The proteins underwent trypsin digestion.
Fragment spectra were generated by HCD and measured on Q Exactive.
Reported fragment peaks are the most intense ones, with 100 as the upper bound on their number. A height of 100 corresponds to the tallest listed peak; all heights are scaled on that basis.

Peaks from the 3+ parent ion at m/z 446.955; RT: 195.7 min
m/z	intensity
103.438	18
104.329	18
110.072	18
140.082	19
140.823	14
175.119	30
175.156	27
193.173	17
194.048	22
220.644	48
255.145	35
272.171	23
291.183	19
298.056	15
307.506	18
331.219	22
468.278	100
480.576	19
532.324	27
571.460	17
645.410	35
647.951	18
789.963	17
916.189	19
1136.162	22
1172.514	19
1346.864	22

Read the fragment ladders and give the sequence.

Precursor at m/z 446.955 and 3+, hence neutral mass 1337.843 Da.

Here is the y series, read from the C-terminus and starting from water plus a proton (19.018):
y1 175.119: +156.101 = R
y2 272.171: +97.052 = P
y4 532.324: +260.153 = possibly F + L/I
y5 645.410: +113.086 = L/I
Between the last y ion and the whole peptide (MH+): 693.44 = a gap that this step does not resolve

Series: b; read from: N-terminus; start: a proton (1.007):
b1 331.219: +330.212 = T with the terminal +229.16
b2 468.278: +137.059 = H

Between the cleavages of b 468.278 and y 645.410, by the precursor mass: 226.17 = maybe L/I + L/I

Result: [+229.1629]-TH[226.17]L[260.153]PR, incomplete where a mass is shown. I and L are not distinguished.

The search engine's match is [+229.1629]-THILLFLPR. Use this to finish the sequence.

IL accounts for the 226.17 gap (calc. 226.168).
FL accounts for the 260.153 gap (calc. 260.152).
The peptide's calculated mass is 1337.839 Da.

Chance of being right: 99%
Matched peaks:
  175.119 y1
  272.171 y2
  532.324 y4
  645.410 y5
  331.219 b1
  468.278 b2
  291.183 b3²⁺
  255.145 y2-NH3
  110.072 Imm-H